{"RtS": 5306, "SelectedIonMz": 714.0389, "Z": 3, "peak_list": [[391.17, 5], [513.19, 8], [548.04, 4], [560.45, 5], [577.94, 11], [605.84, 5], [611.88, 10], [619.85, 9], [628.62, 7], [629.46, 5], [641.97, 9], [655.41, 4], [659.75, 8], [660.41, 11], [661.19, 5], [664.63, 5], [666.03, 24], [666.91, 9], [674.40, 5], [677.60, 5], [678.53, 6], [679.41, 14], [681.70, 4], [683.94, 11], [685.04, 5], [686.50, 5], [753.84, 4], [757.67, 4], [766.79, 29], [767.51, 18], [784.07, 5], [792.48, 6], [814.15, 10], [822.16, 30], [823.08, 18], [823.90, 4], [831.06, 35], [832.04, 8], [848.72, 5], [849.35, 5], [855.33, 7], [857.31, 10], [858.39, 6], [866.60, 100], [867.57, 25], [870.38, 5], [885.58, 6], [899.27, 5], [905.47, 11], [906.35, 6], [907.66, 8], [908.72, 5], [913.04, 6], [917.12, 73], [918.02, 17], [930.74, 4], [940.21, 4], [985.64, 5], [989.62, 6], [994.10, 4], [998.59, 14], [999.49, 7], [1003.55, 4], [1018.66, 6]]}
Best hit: GSYTAQFEHTILLR(+10)PTC(cam)K(+8)
Reliability: 99%
Next best: -
Mods: a heavy SILAC label on R14, carbamidomethylation on C17 and a heavy SILAC label on K18
Elemental formula: C82[13C]12H148N20[15N]6O28S
Share of listed intensity explained: 54%
Backbone bonds with an ion: 11 of 17
Species: Homo sapiens
Order not shown by the fragments: G1-S2, F7-H9, P15-K18
Assignments: y14²⁺ 866.60 | y15²⁺ 917.12 | y13²⁺ 831.06 | y13-H2O²⁺ 822.16 | y12²⁺ 766.79 | b12-H2O²⁺ or y16³⁺ 666.03 | y16²⁺ 998.59 | y5 679.41 | y14³⁺ 577.94 | y7 905.47 | y15³⁺ 611.88 | y10-H2O²⁺ 619.85 | y4 513.19 | y8 1018.66 | y6 792.48 | y7 isotope 906.35 | y9²⁺ 560.45

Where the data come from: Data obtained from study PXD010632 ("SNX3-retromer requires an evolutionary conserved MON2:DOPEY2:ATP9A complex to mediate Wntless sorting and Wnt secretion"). Sample source (organism): Homo sapiens. Digestion protease: trypsin. These are CID spectra acquired on LTQ Orbitrap Velos. The fragment scans are low resolution (about ±0.5 m/z).